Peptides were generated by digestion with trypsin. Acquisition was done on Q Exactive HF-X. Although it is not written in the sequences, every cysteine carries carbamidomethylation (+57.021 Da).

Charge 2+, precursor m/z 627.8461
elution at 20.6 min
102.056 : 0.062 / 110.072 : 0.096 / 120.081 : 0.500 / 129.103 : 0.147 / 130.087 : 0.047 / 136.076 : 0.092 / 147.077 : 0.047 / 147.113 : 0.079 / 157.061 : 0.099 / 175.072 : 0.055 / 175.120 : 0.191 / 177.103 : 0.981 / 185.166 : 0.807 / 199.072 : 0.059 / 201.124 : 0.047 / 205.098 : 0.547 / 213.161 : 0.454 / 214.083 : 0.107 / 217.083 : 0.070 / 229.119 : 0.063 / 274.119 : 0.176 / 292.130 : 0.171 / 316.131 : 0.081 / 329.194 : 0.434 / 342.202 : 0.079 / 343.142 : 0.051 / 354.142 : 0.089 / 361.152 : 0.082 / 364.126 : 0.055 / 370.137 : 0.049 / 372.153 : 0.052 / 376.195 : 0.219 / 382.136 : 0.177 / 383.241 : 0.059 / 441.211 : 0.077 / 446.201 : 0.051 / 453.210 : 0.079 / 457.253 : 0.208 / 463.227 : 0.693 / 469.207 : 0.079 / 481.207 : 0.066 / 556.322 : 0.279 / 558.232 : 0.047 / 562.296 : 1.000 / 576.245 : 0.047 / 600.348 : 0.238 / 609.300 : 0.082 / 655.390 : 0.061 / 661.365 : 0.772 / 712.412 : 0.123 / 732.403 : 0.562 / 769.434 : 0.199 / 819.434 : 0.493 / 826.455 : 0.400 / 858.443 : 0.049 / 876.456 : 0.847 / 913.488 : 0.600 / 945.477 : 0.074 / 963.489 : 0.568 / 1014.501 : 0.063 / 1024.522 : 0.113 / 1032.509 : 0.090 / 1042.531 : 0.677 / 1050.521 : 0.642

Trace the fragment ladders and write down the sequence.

Converting the precursor at m/z 627.8461 (2+) to neutral mass gives 1253.678 Da.

y ladder as read from the C-terminus, with water plus a proton (19.018) as the base:
y1 175.120: +156.102 = R
y3 329.194: +154.074 = a gap consistent with G + P
y4 457.253: +128.059 = Q
y5 556.322: +99.069 = V
y6 655.390: +99.068 = V
y7 712.412: +57.022 = G
y8 769.434: +57.022 = G
y9 826.455: +57.021 = G
y10 913.488: +87.033 = S
y11 1042.531: +129.043 = E
Subtracting the last y ion from MH+: 212.15 = a gap consistent with L/I + V

b series, read from the N-terminus, beginning at a proton (1.007):
b2 213.161: +212.154 = a gap consistent with L/I + V
b3 342.202: +129.041 = E

So far the sequence reads (212.154 Da)ESGGGVVQ(154.074 Da)R, with masses in place of the unread parts.

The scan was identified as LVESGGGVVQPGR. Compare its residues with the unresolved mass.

LV accounts for the 212.154 gap (calc. 212.152).
PG accounts for the 154.074 gap (calc. 154.074).
Total: 1253.673 Da calculated, 1253.678 Da from the precursor.

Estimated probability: 99%
Peak annotations: 562.296 y_12-H2O++, 185.166 a_2, 1042.531 y_11, 913.488 y_10, 213.161 b_2, 329.194 y_3, 826.455 y_9, 556.322 y_5, 457.253 y_4, 769.434 y_8, 175.120 y_1, 712.412 y_7, 1024.522 y_11-H2O, 342.202 b_3, 102.056 immonium E, 655.390 y_6